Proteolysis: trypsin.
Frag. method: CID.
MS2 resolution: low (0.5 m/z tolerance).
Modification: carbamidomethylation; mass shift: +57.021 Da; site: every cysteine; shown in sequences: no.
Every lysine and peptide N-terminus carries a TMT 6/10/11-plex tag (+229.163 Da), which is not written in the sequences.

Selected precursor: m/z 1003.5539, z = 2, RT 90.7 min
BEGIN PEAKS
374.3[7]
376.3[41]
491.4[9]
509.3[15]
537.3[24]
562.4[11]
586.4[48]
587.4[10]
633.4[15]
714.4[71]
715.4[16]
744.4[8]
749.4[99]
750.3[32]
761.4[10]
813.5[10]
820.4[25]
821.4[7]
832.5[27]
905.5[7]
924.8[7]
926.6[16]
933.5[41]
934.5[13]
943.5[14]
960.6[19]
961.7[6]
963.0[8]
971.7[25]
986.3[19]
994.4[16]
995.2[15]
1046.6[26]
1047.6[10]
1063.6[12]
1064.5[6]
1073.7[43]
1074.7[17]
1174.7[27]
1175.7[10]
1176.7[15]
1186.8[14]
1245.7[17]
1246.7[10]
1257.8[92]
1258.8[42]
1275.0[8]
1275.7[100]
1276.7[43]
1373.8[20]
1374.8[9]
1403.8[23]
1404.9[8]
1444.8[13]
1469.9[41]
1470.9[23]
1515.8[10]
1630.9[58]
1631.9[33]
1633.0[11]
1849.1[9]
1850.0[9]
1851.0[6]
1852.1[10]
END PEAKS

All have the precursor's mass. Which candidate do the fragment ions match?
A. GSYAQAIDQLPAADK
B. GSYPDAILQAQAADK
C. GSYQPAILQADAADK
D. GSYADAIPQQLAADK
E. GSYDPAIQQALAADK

Result: B, GSYPDAILQAQAADK.

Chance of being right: 99%
Annotation:
m/z 376.3: y1
m/z 491.4: y2
m/z 562.4: y3
m/z 633.4: y4
m/z 761.4: y5
m/z 832.5: y6
m/z 960.6: y7
m/z 1073.7: y8
m/z 1186.8: y9
m/z 1257.8: y10
m/z 1469.9: y12
m/z 374.3: b2
m/z 537.3: b3
m/z 749.4: b5
m/z 820.4: b6
m/z 933.5: b7
m/z 1046.6: b8
m/z 1174.7: b9
m/z 1245.7: b10
m/z 1373.8: b11
m/z 1444.8: b12
m/z 1515.8: b13
m/z 1630.9: b14
m/z 744.4: y5-NH3
m/z 943.5: y7-NH3
m/z 509.3: a3
m/z 905.5: a7
m/z 994.4: parent-H2O 2+
m/z 750.3: b5 isotope
m/z 821.4: b6 isotope
m/z 934.5: b7 isotope
m/z 961.7: y7 isotope
m/z 1047.6: b8 isotope
m/z 1074.7: y8 isotope
m/z 1175.7: b9 isotope
m/z 1246.7: b10 isotope
m/z 1258.8: y10 isotope
m/z 1374.8: b11 isotope
m/z 1470.9: y12 isotope
m/z 1631.9: b14 isotope